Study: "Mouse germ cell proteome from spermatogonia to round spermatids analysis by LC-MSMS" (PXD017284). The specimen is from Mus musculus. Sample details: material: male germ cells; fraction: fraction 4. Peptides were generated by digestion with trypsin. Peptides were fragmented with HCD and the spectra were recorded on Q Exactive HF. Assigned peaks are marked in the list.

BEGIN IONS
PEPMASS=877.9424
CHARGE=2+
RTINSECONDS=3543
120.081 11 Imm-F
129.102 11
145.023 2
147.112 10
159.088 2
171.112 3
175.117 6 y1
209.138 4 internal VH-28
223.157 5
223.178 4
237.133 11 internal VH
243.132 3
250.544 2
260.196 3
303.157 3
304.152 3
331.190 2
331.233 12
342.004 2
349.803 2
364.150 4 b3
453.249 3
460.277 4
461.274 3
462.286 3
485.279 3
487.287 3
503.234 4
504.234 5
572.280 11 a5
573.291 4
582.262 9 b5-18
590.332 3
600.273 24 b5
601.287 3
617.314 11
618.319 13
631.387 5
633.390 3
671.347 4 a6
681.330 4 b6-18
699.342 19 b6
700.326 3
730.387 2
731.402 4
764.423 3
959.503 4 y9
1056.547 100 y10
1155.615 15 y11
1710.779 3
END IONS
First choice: ESFVHVPPSMLASTPR
Posterior probability: 0.90
Modified residues: none; Chemical formula: C78H123N21O23S; Calculated monoisotopic mass: 1753.8821 Da; Precursor error: -6.8 ppm; Intensity explained: 60%; Backbone bonds with an ion: 5 of 15; Protein: Predicted gene 4779 (Gm4779, A0A1B0GR91); Position in protein: 238-253; Taxon: Mus musculus